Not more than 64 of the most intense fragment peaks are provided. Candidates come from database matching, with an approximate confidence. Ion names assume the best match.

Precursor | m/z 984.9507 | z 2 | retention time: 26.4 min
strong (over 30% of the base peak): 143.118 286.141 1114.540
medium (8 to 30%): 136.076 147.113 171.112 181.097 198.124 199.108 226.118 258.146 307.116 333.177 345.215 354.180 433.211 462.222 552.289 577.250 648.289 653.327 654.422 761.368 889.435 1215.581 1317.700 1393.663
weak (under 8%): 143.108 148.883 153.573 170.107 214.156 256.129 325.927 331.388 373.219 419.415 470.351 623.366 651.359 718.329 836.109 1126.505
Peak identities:
  147.11 y1
  333.18 y3
  462.22 y4
  577.25 y5
  648.29 y6
  761.37 y7
  889.44 y8
  1114.54 y10
  1215.58 y11
  171.11 b1
  286.14 b2
  433.21 b3
  143.12 a1
  258.15 a2
  181.10 internal TP-H2O
  198.12 internal PQ-CO
  199.11 internal TP
  226.12 internal PQ
  354.18 internal PQQ
  653.33 internal PQQLAD
Plausible peptides: {"(cam)-LDFSSM(ox)TPQQLADEGEK": "85%", "other": "15%"}
Monoisotopic mass: 1967.8782 Da; Explained intensity: 71%; Backbone bonds with an ion: 12 of 16; Organism: Nitrospira moscoviensis; Precursor neutral mass: 1967.887 Da; Order not fixed by the main ion series: S4-M6, P8-Q9, G15-E16

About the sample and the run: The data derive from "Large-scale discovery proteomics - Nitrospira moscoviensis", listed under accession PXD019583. The sample was obtained from Nitrospira moscoviensis. Deep discovery proteomics of the nitrite-oxidizing bacterium Nitrospira moscoviensis grown on nitrite in a membrane bioreactor, to confirm expression of a genome-scale metabolic model. A soluble/whole-cell protein digest was split into 8 high pH reversed-phase fractions, and a membrane protein fraction was digested with five protease schemes; each was injected in duplicate. Sample conditions: strain: M-1; genome: NZ_CP011801.1; material: cells; medium: NOB mineral salts medium with nitrite; setting: membrane bioreactor, steady state; extract: membrane protein fraction (DDM solubilised). Proteins were digested with trypsin. The experiment used Q Exactive as its mass spectrometer.